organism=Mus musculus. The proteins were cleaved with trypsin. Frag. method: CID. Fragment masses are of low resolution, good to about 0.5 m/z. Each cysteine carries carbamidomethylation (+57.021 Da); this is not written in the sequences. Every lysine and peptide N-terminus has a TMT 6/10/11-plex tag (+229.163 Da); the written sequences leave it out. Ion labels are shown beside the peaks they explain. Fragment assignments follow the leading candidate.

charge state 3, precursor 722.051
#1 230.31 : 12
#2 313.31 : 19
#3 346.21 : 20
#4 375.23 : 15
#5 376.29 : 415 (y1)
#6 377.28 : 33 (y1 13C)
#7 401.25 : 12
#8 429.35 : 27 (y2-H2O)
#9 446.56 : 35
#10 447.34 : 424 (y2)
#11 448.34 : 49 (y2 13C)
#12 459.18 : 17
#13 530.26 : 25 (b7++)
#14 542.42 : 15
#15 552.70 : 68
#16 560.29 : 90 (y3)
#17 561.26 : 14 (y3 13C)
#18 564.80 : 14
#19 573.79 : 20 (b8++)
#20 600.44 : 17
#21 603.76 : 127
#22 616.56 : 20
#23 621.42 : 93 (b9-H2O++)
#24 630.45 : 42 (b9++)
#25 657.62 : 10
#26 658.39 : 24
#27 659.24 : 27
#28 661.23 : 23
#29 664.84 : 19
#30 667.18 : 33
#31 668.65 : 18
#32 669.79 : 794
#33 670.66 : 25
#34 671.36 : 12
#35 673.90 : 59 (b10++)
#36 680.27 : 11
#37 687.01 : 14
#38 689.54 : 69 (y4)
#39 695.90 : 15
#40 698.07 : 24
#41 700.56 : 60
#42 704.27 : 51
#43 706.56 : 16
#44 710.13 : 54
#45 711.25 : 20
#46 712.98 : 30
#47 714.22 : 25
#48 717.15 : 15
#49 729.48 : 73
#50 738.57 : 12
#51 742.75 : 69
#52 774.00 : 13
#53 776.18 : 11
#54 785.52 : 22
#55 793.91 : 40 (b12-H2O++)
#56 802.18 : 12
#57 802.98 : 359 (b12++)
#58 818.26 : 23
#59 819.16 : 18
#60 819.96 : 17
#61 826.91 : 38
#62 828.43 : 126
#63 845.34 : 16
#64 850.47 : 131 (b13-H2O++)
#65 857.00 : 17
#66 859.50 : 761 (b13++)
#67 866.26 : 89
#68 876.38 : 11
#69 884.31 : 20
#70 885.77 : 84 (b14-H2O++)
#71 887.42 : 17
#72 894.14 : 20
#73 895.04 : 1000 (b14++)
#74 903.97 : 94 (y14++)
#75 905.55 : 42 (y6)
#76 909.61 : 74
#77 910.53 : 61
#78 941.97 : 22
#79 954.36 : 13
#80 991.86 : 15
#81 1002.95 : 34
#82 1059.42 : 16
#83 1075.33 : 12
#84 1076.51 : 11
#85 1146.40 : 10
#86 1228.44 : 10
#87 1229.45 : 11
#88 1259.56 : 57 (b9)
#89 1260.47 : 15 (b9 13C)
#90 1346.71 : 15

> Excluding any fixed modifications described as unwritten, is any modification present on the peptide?
No modifications to list.

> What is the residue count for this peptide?
The peptide is 15 residues long.

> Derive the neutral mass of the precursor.
2163.131 Da, i.e. (m/z − 1.00728) × 3.

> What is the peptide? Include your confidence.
{"QLEESQDSLSEELAK": "near certain, 99%"}

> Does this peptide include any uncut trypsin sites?
No site was missed.

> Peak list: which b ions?
b7, b8, b9, b10, b12, b13 and b14.

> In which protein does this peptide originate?
Kinesin heavy chain isoform 5C (Kif5c, P28738), residues 655 to 669 (shared; other genes: 2).